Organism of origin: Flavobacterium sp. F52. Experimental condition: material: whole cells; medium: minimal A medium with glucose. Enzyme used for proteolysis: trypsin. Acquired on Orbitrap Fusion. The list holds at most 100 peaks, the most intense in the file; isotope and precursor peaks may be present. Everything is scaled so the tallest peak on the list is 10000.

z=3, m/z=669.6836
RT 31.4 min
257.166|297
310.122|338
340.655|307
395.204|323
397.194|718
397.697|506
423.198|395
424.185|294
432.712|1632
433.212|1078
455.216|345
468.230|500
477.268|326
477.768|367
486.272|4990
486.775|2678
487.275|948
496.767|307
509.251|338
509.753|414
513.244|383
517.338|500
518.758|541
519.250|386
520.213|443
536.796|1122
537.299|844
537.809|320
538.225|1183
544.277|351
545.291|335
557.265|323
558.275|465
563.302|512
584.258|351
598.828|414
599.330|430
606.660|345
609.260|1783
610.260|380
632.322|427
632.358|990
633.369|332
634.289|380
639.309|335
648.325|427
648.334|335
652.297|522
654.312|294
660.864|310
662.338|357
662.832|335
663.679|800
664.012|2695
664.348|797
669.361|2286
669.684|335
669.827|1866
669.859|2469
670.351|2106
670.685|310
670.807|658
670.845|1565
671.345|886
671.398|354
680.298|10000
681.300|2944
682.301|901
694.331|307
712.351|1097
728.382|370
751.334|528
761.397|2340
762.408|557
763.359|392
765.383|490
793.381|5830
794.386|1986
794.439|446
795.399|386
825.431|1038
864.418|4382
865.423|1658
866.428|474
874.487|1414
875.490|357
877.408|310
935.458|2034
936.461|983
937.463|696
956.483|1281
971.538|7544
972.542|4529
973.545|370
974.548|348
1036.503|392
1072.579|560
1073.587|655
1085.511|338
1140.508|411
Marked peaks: 517.338 is y4; 632.358 is y5; 761.397 is y6; 874.487 is y7; 971.538 is y8; 486.272 is y8++; 1072.579 is y9; 536.796 is y9++; 423.198 is b4; 538.225 is b5; 609.260 is b6; 680.298 is b7; 340.655 is b7++; 793.381 is b8; 397.194 is b8++; 864.418 is b9; 432.712 is b9++; 935.458 is b10; 468.230 is b10++; 1036.503 is b11; 518.758 is b11++; 477.268 is y8-H2O++; 598.828 is y11-H2O++; 520.213 is b5-H2O; 509.753 is b11-H2O++; 558.275 is b12-H2O++; 395.204 is a4; 765.383 is a8; 663.679 is parent-H2O+++; 664.012 is parent-NH3+++; 669.684 is parent+++; 584.258 is internal PLEDE; 712.351 is internal PLEDEK; 397.697 is b8++ 13C; 433.212 is b9++ 13C; 477.768 is y8-H2O++ 13C; 486.775 is y8++ 13C; 487.275 is y8++ 13C2; 537.299 is y9++ 13C; 599.330 is y11-H2O++ 13C; 610.260 is b6 13C; 664.348 is parent-NH3+++ 13C; 681.300 is b7 13C; 682.301 is b7 13C2; 794.386 is b8 13C; 865.423 is b9 13C; 866.428 is b9 13C2; 875.490 is y7 13C; 936.461 is b10 13C; 937.463 is b10 13C2; 972.542 is y8 13C; 973.545 is y8 13C2; 974.548 is y8 13C3; 1073.587 is y9 13C
Candidates, best first:
* N(deam)GHLDAAIAATPLEDEKIK (prob. 98%)
PTMs: deamidation on N1
Precursor error: -1.5 ppm
Explained intensity: 75%
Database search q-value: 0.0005
Precursor neutral mass: 2006.029 Da
Order not fixed by the main ion series: N1-L4, E16-K19